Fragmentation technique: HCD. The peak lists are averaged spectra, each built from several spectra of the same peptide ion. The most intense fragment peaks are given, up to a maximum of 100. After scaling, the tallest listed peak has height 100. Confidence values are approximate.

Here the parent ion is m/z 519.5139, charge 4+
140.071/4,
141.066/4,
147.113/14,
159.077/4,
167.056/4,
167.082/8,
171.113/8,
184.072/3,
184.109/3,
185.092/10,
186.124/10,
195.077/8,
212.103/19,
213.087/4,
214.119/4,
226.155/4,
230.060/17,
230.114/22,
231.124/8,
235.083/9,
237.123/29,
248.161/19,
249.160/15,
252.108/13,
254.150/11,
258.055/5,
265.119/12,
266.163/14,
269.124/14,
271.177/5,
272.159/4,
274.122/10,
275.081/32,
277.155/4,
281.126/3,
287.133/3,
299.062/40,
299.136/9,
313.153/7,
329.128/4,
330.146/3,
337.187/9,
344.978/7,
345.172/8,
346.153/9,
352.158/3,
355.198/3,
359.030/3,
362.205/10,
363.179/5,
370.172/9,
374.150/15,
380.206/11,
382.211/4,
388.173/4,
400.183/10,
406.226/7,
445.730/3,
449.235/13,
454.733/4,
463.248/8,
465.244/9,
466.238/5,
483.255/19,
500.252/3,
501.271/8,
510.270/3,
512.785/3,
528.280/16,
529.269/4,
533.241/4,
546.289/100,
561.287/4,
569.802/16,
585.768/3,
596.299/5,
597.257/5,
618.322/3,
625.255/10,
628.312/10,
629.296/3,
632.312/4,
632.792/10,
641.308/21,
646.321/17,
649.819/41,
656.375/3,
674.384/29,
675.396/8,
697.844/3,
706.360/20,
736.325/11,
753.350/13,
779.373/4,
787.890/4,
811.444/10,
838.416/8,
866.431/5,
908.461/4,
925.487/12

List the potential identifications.
LGTQTYIC[Carbamidomethyl]NVNHKPSNTK (prob. 0.99)

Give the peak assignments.
141.066,internal-GT-H2O
147.113,y1
159.077,internal-GT
167.082,internal-PS-H2O
171.113,b2
185.092,internal-PS
186.124,internal-NV-CO
212.103,internal-TQ-H2O
214.119,internal-NV
226.155,internal-KP
230.114,internal-TQ
237.123,internal-TY-CO
248.161,y2
249.160,internal-YI-CO
252.108,internal-NH
254.150,b3-H2O
265.119,internal-TY
266.163,internal-HK
269.124,internal-GTQ-H2O
272.159,b3
274.122,internal-IC[Carbamidomethyl]
275.081,internal-C[Carbamidomethyl]N
277.155,internal-YI
281.126,internal-PSN-H2O
287.133,internal-GTQ
299.136,internal-PSN
362.205,y3
374.150,internal-C[Carbamidomethyl]NV
380.206,y10+++
382.211,b4-H2O
400.183,internal-PSNT
406.226,y7++
449.235,y4
454.733,y8-NH3++
463.248,y8++
483.255,b5-H2O
501.271,b5
512.785,y9++
528.280,y5-H2O
546.289,y5
561.287,y10-NH3++
569.802,y10++
641.308,y11-NH3++
646.321,b6-H2O
649.819,y11++
656.375,y6-H2O
674.384,y6
675.396,y6 isotope
697.844,y12-NH3++
706.360,y12++
779.373,y13-NH3++
787.890,y13++
811.444,y7
838.416,y14++
908.461,y8-NH3
925.487,y8